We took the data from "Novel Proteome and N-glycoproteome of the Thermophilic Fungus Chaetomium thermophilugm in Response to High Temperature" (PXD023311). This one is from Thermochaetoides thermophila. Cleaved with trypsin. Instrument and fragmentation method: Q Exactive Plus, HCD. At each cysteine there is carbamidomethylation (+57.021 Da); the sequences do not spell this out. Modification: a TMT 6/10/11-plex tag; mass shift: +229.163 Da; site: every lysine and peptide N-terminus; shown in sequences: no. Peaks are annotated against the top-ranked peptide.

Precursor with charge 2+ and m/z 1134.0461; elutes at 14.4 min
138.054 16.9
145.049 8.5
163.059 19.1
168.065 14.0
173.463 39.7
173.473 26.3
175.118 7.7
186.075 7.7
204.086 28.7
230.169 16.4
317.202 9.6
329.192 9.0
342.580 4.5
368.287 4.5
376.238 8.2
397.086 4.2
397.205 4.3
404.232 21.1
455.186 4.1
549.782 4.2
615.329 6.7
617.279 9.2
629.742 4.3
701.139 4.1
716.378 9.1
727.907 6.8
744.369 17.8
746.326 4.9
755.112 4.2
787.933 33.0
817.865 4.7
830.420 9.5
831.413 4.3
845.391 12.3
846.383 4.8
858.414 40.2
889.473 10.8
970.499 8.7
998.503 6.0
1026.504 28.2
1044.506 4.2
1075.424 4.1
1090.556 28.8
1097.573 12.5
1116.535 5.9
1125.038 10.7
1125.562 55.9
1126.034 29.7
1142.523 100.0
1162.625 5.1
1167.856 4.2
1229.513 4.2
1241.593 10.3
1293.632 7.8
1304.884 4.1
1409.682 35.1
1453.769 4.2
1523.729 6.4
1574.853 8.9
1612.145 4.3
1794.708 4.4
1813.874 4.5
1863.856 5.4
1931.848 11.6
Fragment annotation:
ion	m/z
y1	175.118
whole tag	230.169
b1	317.202
y3	329.192
a2	376.238
int(VPAE)	397.205
b2	404.232
int(PNEN)	455.186
b4	615.329
y5	617.279
a5	716.378
b5	744.369
y6	746.326
a6	830.420
y7	845.391
b6	858.414
a8	998.503
b8	1026.504
a9	1097.573
prec-H2O++	1125.038
b9	1125.562
y10	1142.523
y11	1241.593
y13	1409.682
y14	1523.729
y17	1863.856
Proposed peptides: {"SSPNENPAVPAEVECQPGR": 0.99}
Modifications: only the fixed ones
Monoisotopic mass: 2266.0851 Da
Mass error: -3.3 ppm
Intensity explained: 54%
Cleavages seen: 12 of 18
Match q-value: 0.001
Protein: tRNA (uracil(54)-C(5))-methyltransferase (CTHT_0015880, G0S239)
Protein's organism: Chaetomium thermophilum